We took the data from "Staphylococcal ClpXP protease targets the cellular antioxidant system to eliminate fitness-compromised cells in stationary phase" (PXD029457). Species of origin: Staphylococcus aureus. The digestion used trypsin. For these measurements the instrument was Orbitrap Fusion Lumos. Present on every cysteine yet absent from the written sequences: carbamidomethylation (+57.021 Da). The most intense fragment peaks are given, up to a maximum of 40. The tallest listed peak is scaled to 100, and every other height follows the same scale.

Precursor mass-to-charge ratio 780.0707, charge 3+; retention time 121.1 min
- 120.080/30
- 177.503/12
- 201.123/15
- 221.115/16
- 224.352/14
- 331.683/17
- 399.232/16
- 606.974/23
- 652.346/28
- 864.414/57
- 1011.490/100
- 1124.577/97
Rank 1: SLLHSNPDFIINDPSEINTVL, 90%
PTMs: none | Chemical formula: C104H164N26O35 | Error: +2.1 ppm | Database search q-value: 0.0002 | Neutral mass: 2337.190 Da | Order not fixed by the main ion series: S1-L2, L3-N6, P7-D8, I11-L21
Fragment assignments: 1011.490 -> b9 | 1124.577 -> b10 | 864.414 -> b8 | 120.080 -> imm(F) | 652.346 -> b6 | 201.123 -> b2